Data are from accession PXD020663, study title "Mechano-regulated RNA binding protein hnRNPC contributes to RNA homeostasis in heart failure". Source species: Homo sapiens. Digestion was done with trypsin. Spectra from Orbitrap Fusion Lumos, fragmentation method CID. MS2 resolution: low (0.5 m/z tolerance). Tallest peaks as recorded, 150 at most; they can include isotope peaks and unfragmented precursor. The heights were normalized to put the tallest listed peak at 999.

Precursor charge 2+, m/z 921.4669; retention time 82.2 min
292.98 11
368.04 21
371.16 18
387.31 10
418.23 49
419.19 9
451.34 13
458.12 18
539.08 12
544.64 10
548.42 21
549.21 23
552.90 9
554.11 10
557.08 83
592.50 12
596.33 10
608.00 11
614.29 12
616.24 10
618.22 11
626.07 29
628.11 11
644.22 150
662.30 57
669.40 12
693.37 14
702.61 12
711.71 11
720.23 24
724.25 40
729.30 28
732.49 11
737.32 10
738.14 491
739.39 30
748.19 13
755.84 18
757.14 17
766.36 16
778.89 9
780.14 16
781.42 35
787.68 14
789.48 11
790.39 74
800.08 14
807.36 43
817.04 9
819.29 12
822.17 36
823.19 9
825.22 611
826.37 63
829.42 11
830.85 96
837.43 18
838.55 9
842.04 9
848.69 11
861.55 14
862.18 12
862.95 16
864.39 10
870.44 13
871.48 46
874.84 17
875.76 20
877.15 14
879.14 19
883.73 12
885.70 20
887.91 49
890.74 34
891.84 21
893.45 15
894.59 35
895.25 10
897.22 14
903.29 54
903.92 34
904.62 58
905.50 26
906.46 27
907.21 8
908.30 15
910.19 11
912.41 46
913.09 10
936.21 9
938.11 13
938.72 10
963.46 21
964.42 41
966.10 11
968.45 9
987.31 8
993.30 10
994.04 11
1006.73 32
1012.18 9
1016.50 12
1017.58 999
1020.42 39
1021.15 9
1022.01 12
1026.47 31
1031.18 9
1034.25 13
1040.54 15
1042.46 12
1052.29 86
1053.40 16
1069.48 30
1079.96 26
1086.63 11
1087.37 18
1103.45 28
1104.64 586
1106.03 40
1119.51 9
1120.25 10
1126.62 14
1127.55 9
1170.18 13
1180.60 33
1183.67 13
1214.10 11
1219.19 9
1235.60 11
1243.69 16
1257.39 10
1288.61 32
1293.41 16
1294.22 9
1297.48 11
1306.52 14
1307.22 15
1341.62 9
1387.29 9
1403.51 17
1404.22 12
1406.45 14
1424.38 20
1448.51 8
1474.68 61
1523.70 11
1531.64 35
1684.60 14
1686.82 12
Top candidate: (tmtpro)-LMLQNISPSDAGEY (almost certain)
Molecular formula: C74[13C]7H129N17[15N]2O27S
Calculated mass: 1840.9202 Da
Mass error: -0.5 ppm
Bond coverage: 9 of 13
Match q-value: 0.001
Species: Homo sapiens
Observed mass: 1840.919 Da
Stretches of unproven order: N5-I6, P8-S9, D10-A11, E13-Y14
Annotated peaks:
1017.58	b6
825.22	y8
1104.64	b7
738.14	y7
644.22	b3-H2O
1052.29	y10
790.39	b4
826.37	y8 M+1
1474.68	b11
662.30	b3
418.23	b1
912.41	precursor-H2O++
807.36	y8-H2O
1531.64	b12
1288.61	b9
720.23	y7-H2O
549.21	b2
368.04	y3
1053.40	y10 M+1
419.19	b1 M+1